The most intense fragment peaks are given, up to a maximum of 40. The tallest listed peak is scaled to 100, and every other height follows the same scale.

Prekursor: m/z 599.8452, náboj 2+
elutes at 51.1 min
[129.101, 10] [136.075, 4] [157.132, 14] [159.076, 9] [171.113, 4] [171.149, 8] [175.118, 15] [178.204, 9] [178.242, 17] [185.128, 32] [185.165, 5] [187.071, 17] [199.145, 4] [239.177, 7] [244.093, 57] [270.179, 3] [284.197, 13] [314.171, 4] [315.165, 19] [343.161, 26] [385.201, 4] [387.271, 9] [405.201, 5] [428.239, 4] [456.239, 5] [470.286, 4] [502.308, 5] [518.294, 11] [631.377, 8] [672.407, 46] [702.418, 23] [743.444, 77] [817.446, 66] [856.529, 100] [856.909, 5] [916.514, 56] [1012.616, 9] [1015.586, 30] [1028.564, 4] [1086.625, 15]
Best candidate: DAGVIAGLDVLR
Certainty: very strong, 99%
Error: +3.4 ppm; Share of listed intensity explained: 60%; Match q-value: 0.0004; Observed mass: 1197.676 Da; Residues whose order the peaks leave open: D1-A2, G7-L8, V10-L11
Identified fragments: 157.132 -> internal-IA-28; 159.076 -> a2; 171.113 -> internal-GL; 175.118 -> y1; 185.128 -> internal-IA; 187.071 -> b2; 244.093 -> b3; 270.179 -> internal-GVI; 284.197 -> internal-VIA; 315.165 -> a4; 343.161 -> b4; 387.271 -> y3; 456.239 -> b5; 502.308 -> y4; 672.407 -> y6; 743.444 -> y7; 856.529 -> y8; 1012.616 -> y10

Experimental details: The analysed material came from Pyropia haitanensis. Recorded for this sample: material: thalli; treatment: hydrated (control). The protease used was trypsin. Run on Orbitrap Fusion Lumos, fragmented with HCD.